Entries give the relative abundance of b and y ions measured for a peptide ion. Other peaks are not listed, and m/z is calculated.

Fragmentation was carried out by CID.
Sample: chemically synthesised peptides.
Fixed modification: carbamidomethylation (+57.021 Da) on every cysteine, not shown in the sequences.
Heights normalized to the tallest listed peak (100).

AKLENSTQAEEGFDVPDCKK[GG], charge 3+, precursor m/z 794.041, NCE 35
261.156  1% [y1];
381.184  11% [y5²⁺];
389.251  1% [y2];
430.718  5% [y6²⁺];
442.266  1% [b4];
549.281  9% [y3];
556.309  1% [b5];
561.766  1% [y8²⁺];
590.277  2% [y9²⁺];
601.288  2% [b11²⁺];
629.799  3% [b12²⁺];
643.341  2% [b6];
654.798  1% [y10²⁺];
664.308  3% [y4];
703.333  3% [b13²⁺];
719.319  1% [y11²⁺];
744.389  3% [b7];
754.838  1% [y12²⁺];
761.361  100% [y5];
810.381  7% [b15²⁺];
860.429  8% [y6];
872.447  4% [b8];
912.907  1% [y15²⁺];
916.421  2% [b17²⁺];
943.484  3% [b9];
969.929  2% [y16²⁺];
975.456  10% [y7];
1034.450  1% [y17²⁺];
1060.484  3% [b19²⁺];
1072.527  5% [b10];
1090.992  3% [y18²⁺];
1122.525  2% [y8];
1179.546  3% [y9];
1201.570  4% [b11];
1258.591  2% [b12];
1520.686  2% [b14];
1619.755  4% [b15]

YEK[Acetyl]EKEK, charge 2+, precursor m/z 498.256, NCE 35
147.113  7% [y1];
276.155  15% [y2];
293.113  30% [b2];
296.634  2% [b4²⁺];
352.203  9% [y5²⁺];
360.682  1% [b5²⁺];
404.250  3% [y3];
416.724  13% [y6²⁺];
425.203  5% [b6²⁺];
463.219  30% [b3];
533.293  28% [y4];
592.261  4% [b4];
703.398  100% [y5];
720.356  18% [b5];
832.441  25% [y6];
849.399  33% [b6]

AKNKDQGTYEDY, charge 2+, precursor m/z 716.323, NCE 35
297.108  4% [y2];
314.182  2% [b3];
426.151  3% [y3];
442.277  5% [b4];
503.751  2% [b9²⁺];
557.304  14% [b5];
559.735  2% [y9²⁺];
568.273  16% [b10²⁺];
589.214  7% [y4];
616.757  21% [y10²⁺];
625.786  100% [b11²⁺];
680.804  5% [y11²⁺];
685.363  29% [b6];
690.262  2% [y5];
742.384  3% [b7];
747.283  2% [y6];
843.432  8% [b8];
875.342  20% [y7];
990.369  4% [y8];
1006.495  11% [b9];
1118.464  5% [y9];
1135.538  6% [b10];
1232.507  12% [y10]